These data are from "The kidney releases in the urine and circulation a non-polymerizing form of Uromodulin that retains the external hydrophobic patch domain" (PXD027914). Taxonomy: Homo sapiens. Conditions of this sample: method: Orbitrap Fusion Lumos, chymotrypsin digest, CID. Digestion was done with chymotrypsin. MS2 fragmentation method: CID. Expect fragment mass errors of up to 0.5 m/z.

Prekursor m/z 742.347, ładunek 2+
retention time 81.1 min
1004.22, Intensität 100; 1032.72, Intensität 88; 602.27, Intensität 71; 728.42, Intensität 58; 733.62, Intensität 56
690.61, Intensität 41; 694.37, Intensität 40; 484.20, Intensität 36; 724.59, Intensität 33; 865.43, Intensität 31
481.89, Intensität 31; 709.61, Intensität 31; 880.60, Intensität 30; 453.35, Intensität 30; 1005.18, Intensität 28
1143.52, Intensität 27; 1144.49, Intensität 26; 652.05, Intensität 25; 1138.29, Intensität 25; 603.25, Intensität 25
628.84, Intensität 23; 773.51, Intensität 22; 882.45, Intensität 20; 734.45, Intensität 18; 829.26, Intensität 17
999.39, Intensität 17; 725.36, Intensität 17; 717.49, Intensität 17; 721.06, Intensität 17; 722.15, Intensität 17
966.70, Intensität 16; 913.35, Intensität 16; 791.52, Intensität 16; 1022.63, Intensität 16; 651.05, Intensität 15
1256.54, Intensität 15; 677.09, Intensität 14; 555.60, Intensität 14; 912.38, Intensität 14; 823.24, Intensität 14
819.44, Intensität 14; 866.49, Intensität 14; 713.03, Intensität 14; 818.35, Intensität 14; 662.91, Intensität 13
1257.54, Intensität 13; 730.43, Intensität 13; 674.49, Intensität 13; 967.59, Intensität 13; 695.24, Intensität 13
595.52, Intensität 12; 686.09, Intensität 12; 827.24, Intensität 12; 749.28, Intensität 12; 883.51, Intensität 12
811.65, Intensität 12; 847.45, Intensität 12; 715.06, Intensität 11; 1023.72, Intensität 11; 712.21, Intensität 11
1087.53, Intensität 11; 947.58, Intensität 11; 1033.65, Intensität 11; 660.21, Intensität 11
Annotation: 602.27 [y5], 749.28 [y6 +F], 912.38 [y7 +Y], 999.39 [y8 +S], 1143.52 [y10 +GS], 1256.54 [y11 +I], 628.84 [y11^2], 686.09 [y12^2 +N], 882.45 [b8], 865.43 [b8-NH3], 733.62 [p-H2O^2], 603.25 [y5 M+1], 866.49 [b8-NH3 M+1], 883.51 [b8 M+1], 1257.54 [y11 M+1]
Leading candidate: INIGSSYFPEHGY (99%)
Formula: C69H94N16O21 | Theoretical neutral mass: 1482.6779 Da | Matched intensity: 25% | Bonds covered: 7 of 12 | Protein: Multimerin-2 (MMRN2, Q9H8L6) | Residues: 849-861 | Organism: Homo sapiens | Residues the ladder does not order: G4-S5, P9-Y13